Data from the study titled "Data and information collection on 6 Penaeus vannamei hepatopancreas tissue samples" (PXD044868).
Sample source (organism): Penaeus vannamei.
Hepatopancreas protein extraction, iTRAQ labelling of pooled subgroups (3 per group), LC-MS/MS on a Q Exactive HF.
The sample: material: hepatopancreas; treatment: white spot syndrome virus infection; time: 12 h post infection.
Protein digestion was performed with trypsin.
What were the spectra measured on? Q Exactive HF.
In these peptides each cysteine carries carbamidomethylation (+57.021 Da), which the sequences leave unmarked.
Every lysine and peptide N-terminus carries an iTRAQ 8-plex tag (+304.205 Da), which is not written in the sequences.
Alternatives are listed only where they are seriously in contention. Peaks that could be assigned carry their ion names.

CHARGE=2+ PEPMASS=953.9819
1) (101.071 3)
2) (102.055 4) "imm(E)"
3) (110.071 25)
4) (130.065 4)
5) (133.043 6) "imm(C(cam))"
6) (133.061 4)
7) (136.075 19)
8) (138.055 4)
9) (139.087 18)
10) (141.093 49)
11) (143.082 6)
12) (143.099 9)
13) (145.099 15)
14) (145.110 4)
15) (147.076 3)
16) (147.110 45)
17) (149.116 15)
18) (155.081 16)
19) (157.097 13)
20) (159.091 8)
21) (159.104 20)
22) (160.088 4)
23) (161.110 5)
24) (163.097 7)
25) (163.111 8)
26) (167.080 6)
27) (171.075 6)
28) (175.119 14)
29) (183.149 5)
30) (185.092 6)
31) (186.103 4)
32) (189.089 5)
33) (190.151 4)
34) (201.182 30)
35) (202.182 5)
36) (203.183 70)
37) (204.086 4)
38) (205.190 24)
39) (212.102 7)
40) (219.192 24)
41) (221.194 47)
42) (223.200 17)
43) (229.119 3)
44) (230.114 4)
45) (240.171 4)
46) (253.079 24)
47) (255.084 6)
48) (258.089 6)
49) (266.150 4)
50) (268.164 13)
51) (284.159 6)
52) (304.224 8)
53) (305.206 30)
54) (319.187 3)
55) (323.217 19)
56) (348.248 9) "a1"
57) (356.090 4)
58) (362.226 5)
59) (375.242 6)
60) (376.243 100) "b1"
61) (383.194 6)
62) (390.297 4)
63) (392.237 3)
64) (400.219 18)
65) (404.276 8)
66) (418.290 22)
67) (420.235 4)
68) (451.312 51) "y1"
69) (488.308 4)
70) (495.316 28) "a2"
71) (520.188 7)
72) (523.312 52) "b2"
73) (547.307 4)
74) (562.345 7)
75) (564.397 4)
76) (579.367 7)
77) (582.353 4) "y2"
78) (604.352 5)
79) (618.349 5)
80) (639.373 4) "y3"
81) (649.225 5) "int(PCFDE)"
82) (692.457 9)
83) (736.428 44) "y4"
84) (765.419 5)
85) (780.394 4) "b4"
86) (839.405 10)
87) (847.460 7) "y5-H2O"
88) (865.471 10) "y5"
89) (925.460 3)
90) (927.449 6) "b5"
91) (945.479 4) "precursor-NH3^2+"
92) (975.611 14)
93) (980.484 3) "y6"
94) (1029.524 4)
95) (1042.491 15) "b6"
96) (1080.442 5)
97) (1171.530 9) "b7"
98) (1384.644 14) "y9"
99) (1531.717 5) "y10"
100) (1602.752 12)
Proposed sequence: AFPCFDEPGMK
Est. probability: 0.99
Next best: n/a
PTMs: only the fixed ones; Theoretical neutral mass: 1905.9579 Da; Share of listed intensity explained: 30%; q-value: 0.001; Measured neutral mass: 1905.949 Da; Residues whose order the peaks leave open: P3-C4